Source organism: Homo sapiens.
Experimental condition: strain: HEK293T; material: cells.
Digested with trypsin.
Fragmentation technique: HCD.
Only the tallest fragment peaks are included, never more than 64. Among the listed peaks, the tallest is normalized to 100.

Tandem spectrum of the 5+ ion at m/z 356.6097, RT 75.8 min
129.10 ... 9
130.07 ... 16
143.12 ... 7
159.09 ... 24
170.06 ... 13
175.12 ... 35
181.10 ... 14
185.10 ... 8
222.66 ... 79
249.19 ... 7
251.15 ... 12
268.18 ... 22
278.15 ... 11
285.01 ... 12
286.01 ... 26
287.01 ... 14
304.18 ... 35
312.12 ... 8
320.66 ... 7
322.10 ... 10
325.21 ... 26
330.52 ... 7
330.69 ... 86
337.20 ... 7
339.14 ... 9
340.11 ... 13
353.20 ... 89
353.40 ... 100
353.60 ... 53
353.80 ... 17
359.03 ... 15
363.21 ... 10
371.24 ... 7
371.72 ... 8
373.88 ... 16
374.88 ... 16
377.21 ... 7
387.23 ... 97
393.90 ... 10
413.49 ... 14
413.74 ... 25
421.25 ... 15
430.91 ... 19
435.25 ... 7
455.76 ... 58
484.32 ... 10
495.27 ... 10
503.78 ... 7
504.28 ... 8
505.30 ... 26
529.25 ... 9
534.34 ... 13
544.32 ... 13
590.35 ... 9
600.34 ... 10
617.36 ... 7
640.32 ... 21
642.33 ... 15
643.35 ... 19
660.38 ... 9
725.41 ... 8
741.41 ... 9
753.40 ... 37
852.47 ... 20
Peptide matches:
  KRWEGLVHISELRR	near certain, 99%
Chemical formula: C79H131N27O20 | Bonds covered: 7 of 13 | From protein: ATP-dependent RNA helicase DHX8 (DHX8, Q14562) | Position in protein: 289-302 | Taxon: Homo sapiens | Order taken from the database: K1-E4, G5-L6, S10-E11, L12-R13
Assignments:
imm. W	159.09
y1	175.12
y3²⁺	222.66
internal HI	251.15
b2-NH3	268.18
y7³⁺	304.18
b5-NH3²⁺	320.66
y5²⁺	330.69
y8³⁺	337.20
prec-NH3⁵⁺	353.20
prec-NH3⁵⁺ iso1	353.40
prec-NH3⁵⁺ iso2	353.60
prec-NH3⁵⁺ iso3	353.80
b6-NH3²⁺	377.21
y6²⁺	387.23
y10³⁺	393.90
b7²⁺	435.25
y7²⁺	455.76
b8-NH3²⁺	495.27
b8²⁺	503.78
b8²⁺ iso1	504.28
y8²⁺	505.30
internal RWEG	529.25
y10²⁺	590.35
b5-NH3	640.32
y5-NH3	643.35
y5	660.38
b6-NH3	753.40
b7-NH3	852.47